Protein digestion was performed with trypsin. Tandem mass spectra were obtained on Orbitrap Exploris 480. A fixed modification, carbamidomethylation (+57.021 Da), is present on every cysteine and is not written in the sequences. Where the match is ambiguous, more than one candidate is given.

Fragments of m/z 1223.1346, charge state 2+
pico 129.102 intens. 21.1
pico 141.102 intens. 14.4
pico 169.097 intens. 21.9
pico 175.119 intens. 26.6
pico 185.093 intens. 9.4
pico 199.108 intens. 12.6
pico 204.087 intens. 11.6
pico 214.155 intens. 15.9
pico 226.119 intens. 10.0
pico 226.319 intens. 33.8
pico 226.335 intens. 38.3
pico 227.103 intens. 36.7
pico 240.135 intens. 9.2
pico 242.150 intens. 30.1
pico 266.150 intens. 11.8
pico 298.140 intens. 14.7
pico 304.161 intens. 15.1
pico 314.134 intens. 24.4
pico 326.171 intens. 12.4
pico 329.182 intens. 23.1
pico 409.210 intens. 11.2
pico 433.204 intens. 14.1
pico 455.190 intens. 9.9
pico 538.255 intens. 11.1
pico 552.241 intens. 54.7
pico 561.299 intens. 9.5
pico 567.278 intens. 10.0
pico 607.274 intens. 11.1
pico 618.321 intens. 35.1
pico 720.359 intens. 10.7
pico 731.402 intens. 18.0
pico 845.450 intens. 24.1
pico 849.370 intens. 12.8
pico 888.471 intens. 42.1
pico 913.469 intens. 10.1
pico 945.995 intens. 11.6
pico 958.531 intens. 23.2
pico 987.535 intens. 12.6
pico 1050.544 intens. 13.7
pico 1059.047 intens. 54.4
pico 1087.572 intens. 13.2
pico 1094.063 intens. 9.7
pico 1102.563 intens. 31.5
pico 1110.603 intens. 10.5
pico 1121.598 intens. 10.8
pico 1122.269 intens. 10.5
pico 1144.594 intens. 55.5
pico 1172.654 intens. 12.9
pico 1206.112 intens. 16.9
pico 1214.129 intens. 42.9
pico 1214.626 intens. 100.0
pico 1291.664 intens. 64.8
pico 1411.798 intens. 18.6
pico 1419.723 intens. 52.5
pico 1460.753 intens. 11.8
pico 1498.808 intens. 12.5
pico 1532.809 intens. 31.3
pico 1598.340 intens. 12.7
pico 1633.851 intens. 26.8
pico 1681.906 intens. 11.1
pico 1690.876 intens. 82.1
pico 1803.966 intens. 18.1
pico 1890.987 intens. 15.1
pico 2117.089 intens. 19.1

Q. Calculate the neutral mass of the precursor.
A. The value is 2444.255 Da, the product of (m/z − 1.00728) and 2.

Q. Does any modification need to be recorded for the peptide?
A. No.

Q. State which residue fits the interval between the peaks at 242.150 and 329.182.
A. Gap: 87.032 | Match: serine (S) | Residue mass: 87.032

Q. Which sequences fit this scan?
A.
1) QLSPESLGTLQFGELNLGKEER, 0.99

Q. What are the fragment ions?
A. y1 (175.12) | y2 (304.16) | y3 (433.20) | y4 (561.30) | y5 (618.32) | y6 (731.40) | y7 (845.45) | y8 (958.53) | y9 (1087.57) | y10 (1144.59) | y11 (1291.66) | y12 (1419.72) | y13 (1532.81) | y14 (1633.85) | y15 (1690.88) | y16 (1803.97) | y17 (1890.99) | y17++ (946.00) | y19 (2117.09) | y19++ (1059.05) | y20++ (1102.56) | b2 (242.15) | b3 (329.18) | b9 (913.47) | b4-NH3 (409.21) | b5-NH3 (538.26) | a2 (214.16) | prec-H2O++ (1214.13) | prec-NH3++ (1214.63) | int(SP) (185.09) | int(PE-CO) (199.11) | int(PE) (227.10) | int(SPE) (314.13)

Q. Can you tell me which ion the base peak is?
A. Peak m/z 1214.626 -> prec-NH3++: the whole peptide after loss of ammonia.

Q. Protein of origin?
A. Microtubule-associated protein 1A (Map1a, P34926), residues 1204 to 1225 (shared; other genes: 2).